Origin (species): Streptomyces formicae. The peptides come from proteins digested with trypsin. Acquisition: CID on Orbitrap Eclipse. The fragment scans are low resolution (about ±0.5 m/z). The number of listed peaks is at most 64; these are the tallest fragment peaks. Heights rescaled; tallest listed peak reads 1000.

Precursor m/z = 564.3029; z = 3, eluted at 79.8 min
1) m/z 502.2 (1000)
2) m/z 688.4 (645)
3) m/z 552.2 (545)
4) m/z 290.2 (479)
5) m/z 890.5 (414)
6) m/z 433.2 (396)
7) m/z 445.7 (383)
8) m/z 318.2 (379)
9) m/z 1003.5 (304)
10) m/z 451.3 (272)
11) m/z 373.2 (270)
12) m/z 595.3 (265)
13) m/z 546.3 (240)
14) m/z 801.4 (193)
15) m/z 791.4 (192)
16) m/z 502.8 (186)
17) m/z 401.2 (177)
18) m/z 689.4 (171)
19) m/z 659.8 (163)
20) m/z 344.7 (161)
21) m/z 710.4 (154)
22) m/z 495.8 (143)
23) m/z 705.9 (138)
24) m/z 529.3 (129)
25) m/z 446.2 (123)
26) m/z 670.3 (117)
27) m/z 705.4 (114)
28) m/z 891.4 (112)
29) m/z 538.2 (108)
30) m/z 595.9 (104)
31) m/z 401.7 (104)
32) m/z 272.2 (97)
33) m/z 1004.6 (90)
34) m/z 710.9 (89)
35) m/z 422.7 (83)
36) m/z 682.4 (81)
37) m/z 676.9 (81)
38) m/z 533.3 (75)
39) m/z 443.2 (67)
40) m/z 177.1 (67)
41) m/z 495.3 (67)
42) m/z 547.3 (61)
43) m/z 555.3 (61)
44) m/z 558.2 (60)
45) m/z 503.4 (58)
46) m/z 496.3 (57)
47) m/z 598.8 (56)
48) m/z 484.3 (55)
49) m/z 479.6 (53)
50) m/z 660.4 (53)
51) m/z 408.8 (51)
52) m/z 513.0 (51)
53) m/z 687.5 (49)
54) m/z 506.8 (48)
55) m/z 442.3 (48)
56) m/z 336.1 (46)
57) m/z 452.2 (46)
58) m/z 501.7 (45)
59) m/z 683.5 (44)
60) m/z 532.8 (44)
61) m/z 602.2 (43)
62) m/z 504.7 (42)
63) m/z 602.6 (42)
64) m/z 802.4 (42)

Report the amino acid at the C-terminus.
Residue: arginine (R).

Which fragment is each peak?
{"502.2": "y4", "688.4": "y5", "890.5": "b5", "445.7": "b5(2+)", "1003.5": "b6", "373.2": "y3", "595.3": "b7(2+)", "801.4": "y6", "791.4": "b4", "401.2": "y6(2+)", "689.4": "y5 M+1", "659.8": "b8(2+)", "344.7": "y5(2+)", "710.4": "b9(2+)", "529.3": "b2-H2O", "670.3": "y5-H2O", "891.4": "b5 M+1", "272.2": "y2", "1004.6": "b6 M+1", "484.3": "y4-H2O", "802.4": "y6 M+1"}

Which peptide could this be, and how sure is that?
1. [TMTpro]-IEDEVLWETPR (firm)

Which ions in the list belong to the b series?
b4, b5, b6, b7, b8 and b9.

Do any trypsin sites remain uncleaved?
No site was missed.